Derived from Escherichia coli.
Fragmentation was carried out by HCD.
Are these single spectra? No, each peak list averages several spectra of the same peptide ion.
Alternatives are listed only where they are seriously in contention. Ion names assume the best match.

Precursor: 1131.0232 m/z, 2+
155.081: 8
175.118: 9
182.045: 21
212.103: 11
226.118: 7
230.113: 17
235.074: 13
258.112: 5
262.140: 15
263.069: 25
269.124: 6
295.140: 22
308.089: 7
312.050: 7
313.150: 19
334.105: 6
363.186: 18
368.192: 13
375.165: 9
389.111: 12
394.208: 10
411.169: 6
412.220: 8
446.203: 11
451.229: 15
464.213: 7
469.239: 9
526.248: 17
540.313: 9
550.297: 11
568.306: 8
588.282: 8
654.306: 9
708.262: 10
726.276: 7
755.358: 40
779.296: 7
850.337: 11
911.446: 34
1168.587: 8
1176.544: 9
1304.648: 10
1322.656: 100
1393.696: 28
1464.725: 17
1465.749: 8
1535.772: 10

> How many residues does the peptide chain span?
Residues: 23.

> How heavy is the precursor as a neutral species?
It comes to 2260.032 Da, via (m/z − 1.00728) × 2.

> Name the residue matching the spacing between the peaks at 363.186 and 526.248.
That is a gap of 163.062, so it matches tyrosine (Y) (residue mass 163.063).

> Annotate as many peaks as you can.
1322.656 y13; 755.358 y6; 911.446 y8; 1393.696 y14; 263.069 b2; 313.150 PGGT internal; 363.186 y3; 1464.725 y15; 526.248 y4; 230.113 TQ internal; 262.140 y2; 235.074 a2; 389.111 b4-H2O; 212.103 PGG internal; 850.337 b9-H2O; 1535.772 y16; 708.262 b7-H2O; 1304.648 y13-H2O; 654.306 y5; 469.239 PGGTVG internal; 1465.749 y15 isotope; 412.220 PGGTV internal; 1168.587 y11; 155.081 PG internal; 226.118 APG internal; 779.296 b8-H2O; 726.276 b7

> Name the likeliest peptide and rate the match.
1. DM(+15.99)SGFTAAAAPGGTVGVTQYTDK - confident

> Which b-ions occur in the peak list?
b2 and b7.